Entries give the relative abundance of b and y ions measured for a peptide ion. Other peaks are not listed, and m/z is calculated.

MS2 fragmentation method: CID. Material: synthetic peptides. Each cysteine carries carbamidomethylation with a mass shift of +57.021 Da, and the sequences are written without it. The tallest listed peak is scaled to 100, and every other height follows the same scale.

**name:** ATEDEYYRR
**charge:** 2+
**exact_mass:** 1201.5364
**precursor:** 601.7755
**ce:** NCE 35
m/z,Relative intensity,Ion
175.1190,4,y1
329.1770,14,y4²⁺
393.6983,100,y5²⁺
417.1616,3,b4
451.2118,41,y6²⁺
494.2834,3,y3
515.7331,7,y7²⁺
546.2042,2,b5
566.2569,7,y8²⁺
657.3467,8,y4
786.3893,3,y5
901.4163,1,y6
1028.4320,14,b8
END

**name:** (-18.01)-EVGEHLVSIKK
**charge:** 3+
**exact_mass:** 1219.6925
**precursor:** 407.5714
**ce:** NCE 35
m/z,Relative intensity,Ion
138.1075,3,y2²⁺
147.1128,6,y1
211.1077,14,b2
238.1656,7,y4²⁺
275.2078,6,y2
287.6998,4,y5²⁺
324.1610,2,b6²⁺
344.2418,4,y6²⁺
373.6952,3,b7²⁺
388.2918,8,y3
397.1718,1,b4
412.7713,7,y7²⁺
417.2112,1,b8²⁺
475.3239,47,y4
477.2926,6,y8²⁺
505.8033,100,y9²⁺
534.2307,6,b5
537.8007,2,b10²⁺
555.3375,2,y10²⁺
574.3923,5,y5
647.3148,22,b6
687.4763,3,y6
746.3832,4,b7
END

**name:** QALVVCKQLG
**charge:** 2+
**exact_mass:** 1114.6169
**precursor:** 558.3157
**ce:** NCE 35
m/z,Relative intensity,Ion
189.1234,5,y2
200.1030,5,b2
313.1870,21,b3
317.1819,2,y3
352.6916,2,y6²⁺
400.2284,12,b7²⁺
402.2258,5,y7²⁺
412.2554,24,b4
445.2769,12,y4
458.7679,5,y8²⁺
464.2577,21,b8²⁺
494.2864,16,y9²⁺
511.3239,29,b5
520.7997,100,b9²⁺
605.3076,28,y5
671.3545,9,b6
704.3760,50,y6
799.4495,7,b7
803.4444,17,y7
916.5284,9,y8
927.5081,12,b8
END

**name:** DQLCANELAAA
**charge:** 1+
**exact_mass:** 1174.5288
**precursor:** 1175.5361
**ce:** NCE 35
m/z,Relative intensity,Ion
588.2446,4,b5
659.3359,2,y7
702.2875,2,b6
819.3665,3,y8
831.3301,9,b7
932.4506,2,y9
944.4142,21,b8
1015.4513,48,b9
1086.4884,100,b10
END

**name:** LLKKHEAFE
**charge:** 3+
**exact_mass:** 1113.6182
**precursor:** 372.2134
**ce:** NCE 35
m/z,Relative intensity,Ion
148.0604,17,y1
227.1754,6,b2
295.1288,3,y2
310.7158,2,b5²⁺
355.2704,8,b3
366.1660,21,y3
410.7556,7,b7²⁺
444.7323,14,y7²⁺
483.3653,3,b4
484.2898,100,b8²⁺
495.2086,2,y4
501.2744,16,y8²⁺
END